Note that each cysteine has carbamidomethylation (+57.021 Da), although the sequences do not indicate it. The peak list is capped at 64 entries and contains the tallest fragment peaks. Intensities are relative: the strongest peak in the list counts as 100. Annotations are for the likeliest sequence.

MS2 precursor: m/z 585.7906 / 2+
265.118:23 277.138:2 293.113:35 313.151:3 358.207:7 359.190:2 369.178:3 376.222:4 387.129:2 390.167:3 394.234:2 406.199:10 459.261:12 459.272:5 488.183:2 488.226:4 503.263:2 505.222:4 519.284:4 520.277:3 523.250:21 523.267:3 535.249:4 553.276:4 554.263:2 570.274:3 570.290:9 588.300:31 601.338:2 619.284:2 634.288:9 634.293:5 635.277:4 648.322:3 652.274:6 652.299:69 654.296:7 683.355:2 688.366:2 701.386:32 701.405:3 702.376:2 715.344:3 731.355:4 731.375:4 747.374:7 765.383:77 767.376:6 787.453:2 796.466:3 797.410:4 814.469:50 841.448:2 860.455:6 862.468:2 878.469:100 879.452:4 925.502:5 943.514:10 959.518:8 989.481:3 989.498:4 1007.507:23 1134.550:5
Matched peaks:
265.12 a2
293.11 b2
358.21 y3-H2O
359.19 y3-NH3
376.22 y3
406.20 b3
459.26 y4-CH4SO
519.28 b4
523.25 y4
588.30 y5-CH4SO
634.29 y5-H2O
635.28 y5-NH3
648.32 b5
652.30 y5
701.39 y6-CH4SO
747.37 y6-H2O
765.38 y6
814.47 y7-CH4SO
860.46 y7-H2O
878.47 y7
943.51 y8-CH4SO
989.50 y8-H2O
1007.51 y8
Best match: YELLEM[+15.9949]QTK, 0.99
Modifications: oxidation on M6; Formula: C51H83N11O18S; Intensity explained: 79%; Bond coverage: 6 of 8; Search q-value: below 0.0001; From protein: Zinc metalloprotease (D1632_04510, A0A3M7LD45); Residues: 64-72; Neutral mass: 1169.567 Da

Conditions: Source species: Chryseobacterium nematophagum. The sample: material: culture supernatant (secreted proteins); genotype: wild type; time: overnight culture; extract: TCA precipitation. The digest was prepared with trypsin. Spectra from timsTOF HT.